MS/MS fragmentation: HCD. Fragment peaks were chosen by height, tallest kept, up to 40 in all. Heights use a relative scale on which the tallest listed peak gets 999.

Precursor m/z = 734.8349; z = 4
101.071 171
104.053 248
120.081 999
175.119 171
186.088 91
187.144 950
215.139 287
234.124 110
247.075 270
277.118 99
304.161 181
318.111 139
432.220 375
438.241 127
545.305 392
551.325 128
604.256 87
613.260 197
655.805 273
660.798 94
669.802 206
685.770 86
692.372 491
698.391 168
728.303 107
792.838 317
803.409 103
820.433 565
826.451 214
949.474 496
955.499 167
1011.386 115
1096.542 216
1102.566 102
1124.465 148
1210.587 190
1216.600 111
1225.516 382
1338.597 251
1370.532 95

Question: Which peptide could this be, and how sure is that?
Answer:
1) TLDC[+57.0215]THPVEDGIMDAANFEQFLQER, 99%

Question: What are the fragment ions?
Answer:
101.071  immonium Q
104.053  immonium M
120.081  immonium F
175.119  y1
186.088  internal AN
187.144  a2
215.139  b2
247.075  internal MD
277.118  internal FE
304.161  y2
318.111  internal MDA
432.220  y3
545.305  y4
604.256  b11-H2O(2+)
613.260  b11(2+)
660.798  b12-H2O(2+)
669.802  b12(2+)
692.372  y5
728.303  b6
792.838  b14(2+)
803.409  y6-NH3
820.433  y6
949.474  y7
1096.542  y8
1210.587  y9
1225.516  b11
1338.597  b12

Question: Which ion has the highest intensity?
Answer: m/z: 120.081 | Ion: immonium F | Description: the immonium ion of phenylalanine